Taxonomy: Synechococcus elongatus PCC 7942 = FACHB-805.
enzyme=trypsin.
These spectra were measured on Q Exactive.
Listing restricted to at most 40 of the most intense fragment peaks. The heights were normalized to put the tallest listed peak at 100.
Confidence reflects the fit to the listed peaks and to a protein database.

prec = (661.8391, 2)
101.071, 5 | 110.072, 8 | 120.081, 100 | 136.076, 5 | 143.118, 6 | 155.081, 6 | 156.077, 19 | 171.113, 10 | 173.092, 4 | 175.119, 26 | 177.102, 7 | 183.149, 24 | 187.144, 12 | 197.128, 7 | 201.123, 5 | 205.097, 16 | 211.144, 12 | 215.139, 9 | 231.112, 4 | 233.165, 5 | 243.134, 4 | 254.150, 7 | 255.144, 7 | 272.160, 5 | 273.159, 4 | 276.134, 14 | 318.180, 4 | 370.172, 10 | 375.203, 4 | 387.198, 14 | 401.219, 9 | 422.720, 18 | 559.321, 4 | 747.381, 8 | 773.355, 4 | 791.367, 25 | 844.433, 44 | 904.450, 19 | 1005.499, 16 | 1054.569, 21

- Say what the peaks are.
  175.119 y1
387.198 y3
791.367 y6
904.450 y7
1005.499 y8
205.097 b2
318.180 b3
370.172 y3-NH3
773.355 y6-H2O
401.219 b4-H2O
177.102 a2
143.118 int(GL-CO)
171.113 int(GL)
187.144 int(LT-CO)
197.128 int(LT-H2O)
215.139 int(LT)
243.134 int(IE)
254.150 int(GLT-H2O)
272.160 int(GLT)
276.134 int(FQ)
101.071 immonium Q
120.081 immonium F

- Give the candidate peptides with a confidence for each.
  FGLTIEFQPDR
Confidence: very high, 99%
Close rivals: none

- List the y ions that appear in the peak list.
  y1, y3, y6, y7 and y8.

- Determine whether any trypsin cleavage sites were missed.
  Missed sites: 0.

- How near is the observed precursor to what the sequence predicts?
  The error is -2.3 ppm relative to the theoretical m/z of 661.8406.

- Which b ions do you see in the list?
  b2 and b3.